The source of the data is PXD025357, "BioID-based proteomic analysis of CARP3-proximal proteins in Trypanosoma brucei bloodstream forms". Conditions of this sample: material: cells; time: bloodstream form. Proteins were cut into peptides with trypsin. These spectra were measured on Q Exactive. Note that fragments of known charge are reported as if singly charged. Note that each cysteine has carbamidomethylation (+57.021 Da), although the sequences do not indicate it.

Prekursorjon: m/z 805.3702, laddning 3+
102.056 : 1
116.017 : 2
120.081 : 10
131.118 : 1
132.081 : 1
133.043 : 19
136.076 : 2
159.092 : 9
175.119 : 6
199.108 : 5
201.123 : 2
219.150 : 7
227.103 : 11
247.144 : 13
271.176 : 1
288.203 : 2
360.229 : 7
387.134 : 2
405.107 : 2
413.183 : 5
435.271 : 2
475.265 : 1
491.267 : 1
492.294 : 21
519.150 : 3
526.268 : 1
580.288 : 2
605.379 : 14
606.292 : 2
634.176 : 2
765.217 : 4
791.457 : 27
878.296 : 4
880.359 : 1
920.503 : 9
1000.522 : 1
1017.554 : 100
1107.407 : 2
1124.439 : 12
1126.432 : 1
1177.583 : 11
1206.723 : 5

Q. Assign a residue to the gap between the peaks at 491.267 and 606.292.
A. A residue mass of 115.027, that of aspartate (D), matches the observed gap of 115.025.

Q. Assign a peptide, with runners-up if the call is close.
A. VFIMDNCEDLCPEWLGFLR (99%)

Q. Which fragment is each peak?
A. 102.056 E immonium, 120.081 F immonium, 133.043 C(cam) immonium, 159.092 W immonium, 175.119 y1, 199.108 PE-CO internal, 219.150 a2, 227.103 PE internal, 247.144 b2, 271.176 y2-NH3, 288.203 y2, 360.229 b3, 387.134 CPE internal, 405.107 CED internal, 413.183 PEW internal, 435.271 y3, 475.265 y4-NH3, 491.267 b4, 492.294 y4, 519.150 DNCE internal, 526.268 PEWL internal, 580.288 y9-H2O++, 605.379 y5, 606.292 b5, 791.457 y6, 920.503 y7, 1000.522 y8-NH3, 1017.554 y8, 1107.407 b9-NH3, 1124.439 b9, 1177.583 y9

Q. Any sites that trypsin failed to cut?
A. Zero.